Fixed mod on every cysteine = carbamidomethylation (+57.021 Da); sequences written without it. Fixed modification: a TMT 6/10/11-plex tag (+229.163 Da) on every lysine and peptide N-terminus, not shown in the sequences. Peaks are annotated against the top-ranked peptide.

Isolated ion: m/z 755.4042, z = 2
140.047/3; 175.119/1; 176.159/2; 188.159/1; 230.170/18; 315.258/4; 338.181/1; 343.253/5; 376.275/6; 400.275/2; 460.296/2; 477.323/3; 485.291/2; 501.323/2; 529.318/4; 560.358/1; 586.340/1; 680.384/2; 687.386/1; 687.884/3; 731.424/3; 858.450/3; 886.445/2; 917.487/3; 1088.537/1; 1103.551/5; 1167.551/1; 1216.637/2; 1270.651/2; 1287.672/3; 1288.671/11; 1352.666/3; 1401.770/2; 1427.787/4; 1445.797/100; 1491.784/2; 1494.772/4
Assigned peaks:
y(1)	376.275
y(2)	477.323
y(9)	1167.551
b(1)	343.253
b(2)	400.275
b(3)	529.318
b(4)	586.340
b(7)	886.445
y(2)-NH3	460.296
y(3)-CH4SO	560.358
y(5)-CH4SO	731.424
y(7)-CH4SO	917.487
y(9)-CH4SO	1103.551
a(1)	315.258
a(3)	501.323
a(7)	858.450
whole tag	230.170
Putative peptide: LGEGEGNM(+15.99)TK
Confidence: 90%
Theoretical neutral mass: 1508.7910 Da
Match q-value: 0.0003
Protein: Sorting nexin (NEMVEDRAFT_v1g161158, A7RP73)
Residues: 98-107
Measured neutral mass: 1508.794 Da
Order not shown by the fragments: E5-N7

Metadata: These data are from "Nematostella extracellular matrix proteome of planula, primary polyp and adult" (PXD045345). Organism: Nematostella vectensis. The proteins were cleaved with trypsin. Acquired on Q Exactive.